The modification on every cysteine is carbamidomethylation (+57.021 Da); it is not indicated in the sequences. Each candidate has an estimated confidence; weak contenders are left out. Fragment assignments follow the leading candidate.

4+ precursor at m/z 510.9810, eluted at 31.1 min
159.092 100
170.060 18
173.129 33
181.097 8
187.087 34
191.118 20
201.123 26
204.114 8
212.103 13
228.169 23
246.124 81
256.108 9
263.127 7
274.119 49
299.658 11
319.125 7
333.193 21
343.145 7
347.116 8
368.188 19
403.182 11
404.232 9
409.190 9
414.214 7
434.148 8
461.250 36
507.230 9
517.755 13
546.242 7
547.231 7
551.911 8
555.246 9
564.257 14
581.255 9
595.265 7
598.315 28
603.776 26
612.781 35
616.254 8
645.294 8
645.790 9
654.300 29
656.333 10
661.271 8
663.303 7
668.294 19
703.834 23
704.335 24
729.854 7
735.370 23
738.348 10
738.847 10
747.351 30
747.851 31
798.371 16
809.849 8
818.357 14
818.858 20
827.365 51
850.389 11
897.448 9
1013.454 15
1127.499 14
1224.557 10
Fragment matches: none
Putative peptide: not identified
Precursor neutral mass: 2039.895 Da

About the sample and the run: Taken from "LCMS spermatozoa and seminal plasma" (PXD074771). The biological source of the sample is Equus caballus. The proteins had been digested by trypsin. Data were collected with HCD fragmentation on Q Exactive HF.